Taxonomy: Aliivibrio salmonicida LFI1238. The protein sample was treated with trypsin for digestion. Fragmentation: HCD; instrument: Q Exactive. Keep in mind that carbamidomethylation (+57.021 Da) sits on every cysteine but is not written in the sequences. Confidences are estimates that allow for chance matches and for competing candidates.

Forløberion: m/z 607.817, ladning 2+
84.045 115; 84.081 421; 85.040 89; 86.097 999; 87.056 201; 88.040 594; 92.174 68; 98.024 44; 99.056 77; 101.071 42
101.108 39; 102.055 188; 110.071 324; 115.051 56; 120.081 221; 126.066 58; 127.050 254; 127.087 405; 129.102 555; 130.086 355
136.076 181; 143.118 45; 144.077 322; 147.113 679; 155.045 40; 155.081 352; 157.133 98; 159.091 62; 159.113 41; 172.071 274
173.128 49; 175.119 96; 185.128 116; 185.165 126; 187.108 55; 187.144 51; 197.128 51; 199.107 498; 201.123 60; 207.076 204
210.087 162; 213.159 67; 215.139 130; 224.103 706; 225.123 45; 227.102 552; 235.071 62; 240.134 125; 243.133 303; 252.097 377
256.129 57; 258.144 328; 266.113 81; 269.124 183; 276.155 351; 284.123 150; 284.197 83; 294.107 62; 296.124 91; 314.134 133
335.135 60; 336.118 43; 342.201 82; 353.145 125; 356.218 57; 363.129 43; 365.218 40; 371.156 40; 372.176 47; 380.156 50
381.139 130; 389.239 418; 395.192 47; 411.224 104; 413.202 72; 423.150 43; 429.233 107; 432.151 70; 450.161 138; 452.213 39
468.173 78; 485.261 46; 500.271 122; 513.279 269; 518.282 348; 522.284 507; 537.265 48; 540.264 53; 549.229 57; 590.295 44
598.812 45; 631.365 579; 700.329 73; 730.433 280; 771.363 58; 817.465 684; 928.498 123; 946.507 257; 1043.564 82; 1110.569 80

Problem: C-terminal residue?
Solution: K, that is, lysine.

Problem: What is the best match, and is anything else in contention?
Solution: NGPESVIELEK
Assignment confidence: 99%
Competing matches: none

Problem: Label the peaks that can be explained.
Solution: immonium E-H2O (84.045), immonium K-NH3 (84.081), immonium L/I (86.097), a1 (87.056), immonium K (101.108), immonium E (102.055), int GP-CO (127.087), y1-H2O (129.102), y1-NH3 (130.086), a2 (144.077), y1 (147.113), b2-NH3 (155.045), int GP (155.081), int SV-CO (159.113), b2 (172.071), int VI-CO (185.165), int SV (187.108), int PE-CO (199.107), int VI (213.159), int IE-CO (215.139), int IE-H2O (225.123), int PE (227.102), int IE (243.133), b3-NH3 (252.097), y2-H2O (258.144), int GPE-H2O (266.113), b3 (269.124), y2 (276.155), int GPE (284.123), int PES-H2O (296.124), int PES (314.134), int VIE (342.201), int IEL (356.218), int GPES (371.156), int ELE (372.176), b4-H2O (380.156), b4-NH3 (381.139), y3 (389.239), int PESV (413.202), int ESVI (429.233), b5-NH3 (468.173), int IELE (485.261), y4-H2O (500.271), y9-H2O(2+) (513.279), y4 (518.282), y9(2+) (522.284), parent-H2O(2+) (598.812), y5 (631.365), y6 (730.433), y7 (817.465), y8-H2O (928.498), y8 (946.507), y9 (1043.564)

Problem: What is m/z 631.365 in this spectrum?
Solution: mz=631.365; ion=y5; description=the last 5 residues (IELEK), charge 1+

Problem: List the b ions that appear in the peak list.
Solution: b2 and b3.

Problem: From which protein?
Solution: Succinate dehydrogenase flavoprotein subunit (sdhA, B6EHV2), residues 92 to 102.

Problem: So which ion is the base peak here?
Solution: The ion immonium L/I accounts for m/z 86.097: the immonium ion of leucine or isoleucine.